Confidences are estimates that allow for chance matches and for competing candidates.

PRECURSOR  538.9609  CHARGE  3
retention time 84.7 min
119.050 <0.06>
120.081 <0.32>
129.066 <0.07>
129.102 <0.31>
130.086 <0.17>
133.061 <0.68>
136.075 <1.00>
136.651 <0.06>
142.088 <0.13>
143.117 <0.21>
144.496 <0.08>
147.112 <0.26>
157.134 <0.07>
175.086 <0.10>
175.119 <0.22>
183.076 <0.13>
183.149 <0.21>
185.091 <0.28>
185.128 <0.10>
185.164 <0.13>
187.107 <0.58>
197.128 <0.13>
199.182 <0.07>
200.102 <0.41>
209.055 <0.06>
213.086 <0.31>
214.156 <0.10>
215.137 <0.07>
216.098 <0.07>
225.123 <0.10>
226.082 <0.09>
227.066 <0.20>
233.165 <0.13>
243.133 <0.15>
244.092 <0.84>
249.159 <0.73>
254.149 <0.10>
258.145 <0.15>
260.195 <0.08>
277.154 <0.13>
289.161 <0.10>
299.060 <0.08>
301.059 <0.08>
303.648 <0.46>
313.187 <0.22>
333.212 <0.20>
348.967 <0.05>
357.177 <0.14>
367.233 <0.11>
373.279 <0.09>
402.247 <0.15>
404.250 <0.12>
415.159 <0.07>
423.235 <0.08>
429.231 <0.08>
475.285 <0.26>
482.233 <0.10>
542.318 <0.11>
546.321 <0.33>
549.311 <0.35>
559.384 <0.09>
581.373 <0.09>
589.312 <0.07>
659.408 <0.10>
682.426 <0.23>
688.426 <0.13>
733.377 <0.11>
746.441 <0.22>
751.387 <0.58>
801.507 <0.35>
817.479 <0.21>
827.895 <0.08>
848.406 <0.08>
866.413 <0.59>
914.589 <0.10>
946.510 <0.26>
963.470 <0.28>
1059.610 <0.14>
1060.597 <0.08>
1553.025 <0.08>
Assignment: DQIAQLEASLAAAK[Carboxymethyl]K
Match confidence: moderate
Not ruled out: nothing close
Precursor neutral mass: 1613.861 Da
Fragment annotation: 129.102 y1-18, 130.086 y1-17, 147.112 y1, 216.098 a2, 226.082 b2-18, 227.066 b2-17, 244.092 b2, 313.187 int QIA, 333.212 y2, 357.177 b3, 404.250 y3, 475.285 y4, 546.321 y5, 659.408 y6, 746.441 y7, 817.479 y8, 946.510 y9, 1059.610 y10

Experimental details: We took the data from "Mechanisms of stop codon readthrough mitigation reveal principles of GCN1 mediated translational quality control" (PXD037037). Species in the dataset: Caenorhabditis elegans and Homo sapiens. Protein cleavage by trypsin. How were the spectra acquired? On Q Exactive HF, using HCD.